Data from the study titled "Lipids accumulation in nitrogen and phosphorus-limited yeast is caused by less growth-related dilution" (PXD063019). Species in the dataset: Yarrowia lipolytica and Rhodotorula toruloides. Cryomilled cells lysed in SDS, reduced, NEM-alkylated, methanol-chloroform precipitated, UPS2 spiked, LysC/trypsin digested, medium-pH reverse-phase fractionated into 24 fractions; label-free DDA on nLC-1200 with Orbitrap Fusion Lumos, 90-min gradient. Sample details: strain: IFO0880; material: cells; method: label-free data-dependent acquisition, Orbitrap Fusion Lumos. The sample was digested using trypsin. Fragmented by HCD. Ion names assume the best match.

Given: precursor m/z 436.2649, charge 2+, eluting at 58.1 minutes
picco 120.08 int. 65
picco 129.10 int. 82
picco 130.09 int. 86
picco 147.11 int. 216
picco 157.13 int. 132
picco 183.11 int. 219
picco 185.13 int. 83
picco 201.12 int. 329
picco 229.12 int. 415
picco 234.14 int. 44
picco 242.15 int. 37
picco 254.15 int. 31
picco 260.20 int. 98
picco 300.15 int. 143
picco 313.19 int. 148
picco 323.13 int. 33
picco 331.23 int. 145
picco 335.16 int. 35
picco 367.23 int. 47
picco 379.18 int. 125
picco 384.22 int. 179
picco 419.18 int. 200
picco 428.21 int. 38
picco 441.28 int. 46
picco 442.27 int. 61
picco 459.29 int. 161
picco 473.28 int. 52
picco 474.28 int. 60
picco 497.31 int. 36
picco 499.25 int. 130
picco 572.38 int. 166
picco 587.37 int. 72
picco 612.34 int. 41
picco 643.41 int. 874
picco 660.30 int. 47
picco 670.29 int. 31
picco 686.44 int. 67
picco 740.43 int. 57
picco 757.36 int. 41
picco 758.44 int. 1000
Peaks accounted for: 147.11 = y1, 260.20 = y2, 572.38 = y5, 643.41 = y6, 229.12 = b2, 300.15 = b3, 499.25 = b5, 612.34 = b6, 129.10 = y1-H2O, 130.09 = y1-NH3, 201.12 = a2, 157.13 = LA-CO internal, 185.13 = LA internal, 242.15 = QL internal, 313.19 = AQL internal, 384.22 = LAAQ internal
Possible identities: {"DLAAQLLK": "90%"}
Chemical formula: C39H70N10O12 | Intensity explained: 54% | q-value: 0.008 | Order taken from the database: D1-L2, A4-Q5